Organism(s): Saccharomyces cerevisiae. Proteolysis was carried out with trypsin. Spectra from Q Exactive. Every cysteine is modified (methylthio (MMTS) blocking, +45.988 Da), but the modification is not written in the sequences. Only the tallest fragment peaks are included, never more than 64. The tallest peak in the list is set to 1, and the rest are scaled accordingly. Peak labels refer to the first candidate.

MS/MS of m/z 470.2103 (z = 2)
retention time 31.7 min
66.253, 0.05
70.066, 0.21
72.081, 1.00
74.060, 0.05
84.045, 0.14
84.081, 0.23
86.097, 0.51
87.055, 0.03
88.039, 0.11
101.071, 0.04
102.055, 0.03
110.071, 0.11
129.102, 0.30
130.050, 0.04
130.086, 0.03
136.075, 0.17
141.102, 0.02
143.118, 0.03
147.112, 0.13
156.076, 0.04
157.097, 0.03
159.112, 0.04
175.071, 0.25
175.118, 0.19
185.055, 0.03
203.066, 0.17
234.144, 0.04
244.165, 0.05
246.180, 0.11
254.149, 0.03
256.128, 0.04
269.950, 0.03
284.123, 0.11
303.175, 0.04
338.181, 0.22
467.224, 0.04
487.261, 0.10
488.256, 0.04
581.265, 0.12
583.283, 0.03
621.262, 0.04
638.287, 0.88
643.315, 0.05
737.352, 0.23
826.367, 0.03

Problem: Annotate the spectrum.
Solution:
mz,ion
175.118,y1 +R
338.181,y2 +Y
467.224,y3 +E
581.265,y4 +N
638.287,y5 +G
737.352,y6 +V
203.066,b2 +DS
621.262,y5-NH3
185.055,b2-H2O
284.123,b3-H2O
88.039,a1
175.071,a2
129.102,internal-VG-CO
157.097,internal-VG
72.081,imm V
84.045,imm E-H2O
87.055,imm N
102.055,imm E
136.075,imm Y

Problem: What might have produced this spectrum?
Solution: DSVGNEYR (99%)

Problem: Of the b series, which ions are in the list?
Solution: b2.

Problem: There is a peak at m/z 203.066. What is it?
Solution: Peak at m/z 203.066, assigned b2: the first 2 residues (DS), charge 1+.

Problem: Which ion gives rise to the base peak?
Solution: m/z 72.081, ion imm V, the immonium ion of valine.